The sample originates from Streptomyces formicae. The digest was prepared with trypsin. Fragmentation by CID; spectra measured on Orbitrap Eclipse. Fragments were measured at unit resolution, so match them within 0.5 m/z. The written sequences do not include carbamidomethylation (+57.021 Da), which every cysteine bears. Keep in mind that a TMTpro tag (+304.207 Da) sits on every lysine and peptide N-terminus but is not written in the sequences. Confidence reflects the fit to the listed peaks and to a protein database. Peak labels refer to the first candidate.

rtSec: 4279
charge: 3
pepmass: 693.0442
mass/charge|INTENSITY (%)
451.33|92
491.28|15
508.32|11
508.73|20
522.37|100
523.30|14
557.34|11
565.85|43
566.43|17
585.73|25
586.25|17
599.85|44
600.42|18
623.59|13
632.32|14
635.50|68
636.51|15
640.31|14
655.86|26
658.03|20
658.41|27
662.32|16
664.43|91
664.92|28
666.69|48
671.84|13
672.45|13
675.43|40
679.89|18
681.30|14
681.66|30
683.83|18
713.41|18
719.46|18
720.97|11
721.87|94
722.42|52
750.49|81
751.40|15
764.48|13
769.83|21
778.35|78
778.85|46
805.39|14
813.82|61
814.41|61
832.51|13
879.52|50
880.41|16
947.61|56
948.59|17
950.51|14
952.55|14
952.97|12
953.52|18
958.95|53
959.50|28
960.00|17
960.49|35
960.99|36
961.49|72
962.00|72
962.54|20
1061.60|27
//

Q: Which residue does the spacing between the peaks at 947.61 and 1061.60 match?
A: The spacing of 113.99 matches asparagine (N), whose residue mass is 114.04.

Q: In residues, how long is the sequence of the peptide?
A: 12 amino acid residues.

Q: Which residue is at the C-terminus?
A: K, lysine.

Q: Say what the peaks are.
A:
y1+: 451.33
y2+: 522.37
y3+: 635.50
y4+: 750.49
y5+: 879.52
y6++: 508.73
y7++: 565.85
y8++: 623.59
y9++: 679.89
b1+: 491.28
b3+: 719.46
b4+: 832.51
b5+: 947.61
b6+: 1061.60
b7++: 599.85
b8++: 664.43
b9++: 721.87
b10++: 778.35
b11++: 813.82
y2+ M+1: 523.30
y3+ M+1: 636.51
y4+ M+1: 751.40
y5+ M+1: 880.41
b5+ M+1: 948.59

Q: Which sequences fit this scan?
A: WVEIDNHEDLAK
Probability correct: 0.99

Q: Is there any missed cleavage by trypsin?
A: Count: 0.